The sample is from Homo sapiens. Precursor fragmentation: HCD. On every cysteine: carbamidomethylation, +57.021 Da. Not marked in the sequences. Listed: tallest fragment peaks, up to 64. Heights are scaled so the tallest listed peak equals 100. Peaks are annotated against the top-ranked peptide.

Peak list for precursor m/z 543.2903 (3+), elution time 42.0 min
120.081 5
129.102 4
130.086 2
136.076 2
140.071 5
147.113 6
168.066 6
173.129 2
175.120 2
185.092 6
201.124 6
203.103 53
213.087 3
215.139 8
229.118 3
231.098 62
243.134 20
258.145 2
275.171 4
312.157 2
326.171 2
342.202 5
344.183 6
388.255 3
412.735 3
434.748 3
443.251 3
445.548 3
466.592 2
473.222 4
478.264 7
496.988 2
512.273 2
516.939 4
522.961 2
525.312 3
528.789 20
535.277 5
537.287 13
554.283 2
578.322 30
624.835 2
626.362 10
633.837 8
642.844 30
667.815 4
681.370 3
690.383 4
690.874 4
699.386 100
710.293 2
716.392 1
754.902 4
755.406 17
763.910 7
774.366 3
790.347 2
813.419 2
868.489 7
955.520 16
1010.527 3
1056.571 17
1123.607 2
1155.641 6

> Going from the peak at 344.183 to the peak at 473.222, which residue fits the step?
The gap is 129.039, which matches glutamate (E), residue mass 129.043.

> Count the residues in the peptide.
Residues: 14.

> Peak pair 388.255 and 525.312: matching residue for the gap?
The peaks are 137.057 apart, matching histidine (H) with residue mass 137.059.

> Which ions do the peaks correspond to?
| m/z | ion |
|---|---|
| 147.113 | y1 +K |
| 275.171 | y2 +Q |
| 388.255 | y3 +L |
| 525.312 | y4 +H |
| 626.362 | y5 +T |
| 755.406 | y6 +E |
| 868.489 | y7 +L |
| 434.748 | y7(2+) |
| 955.520 | y8 +S |
| 478.264 | y8(2+) |
| 1056.571 | y9 +T |
| 528.789 | y9(2+) |
| 1155.641 | y10 +V |
| 578.322 | y10(2+) |
| 642.844 | y11(2+) +E |
| 699.386 | y12(2+) +L |
| 466.592 | y12(3+) |
| 763.910 | y13(2+) +E |
| 231.098 | b2 +TE |
| 344.183 | b3 +L |
| 473.222 | b4 +E |
| 129.102 | y1-18 |
| 130.086 | y1-17 |
| 258.145 | y2-17 |
| 633.837 | y11-18(2+) |
| 690.383 | y12-18(2+) |
| 690.874 | y12-17(2+) |
| 754.902 | y13-18(2+) |
| 213.087 | b2-18 |
| 326.171 | b3-18 |
| 554.283 | b5-18 |
| 203.103 | a2 |
| 537.287 | prec-18(3+) |
| 173.129 | internal VT-28 |
| 201.124 | internal VT |
| 215.139 | internal EL-28 |
| 229.118 | internal EV |
| 243.134 | internal EL |
| 342.202 | internal LEV |
| 443.251 | internal LEVT |

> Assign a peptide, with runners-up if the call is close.
1) TELEVTSLETHLQK, confident, 99%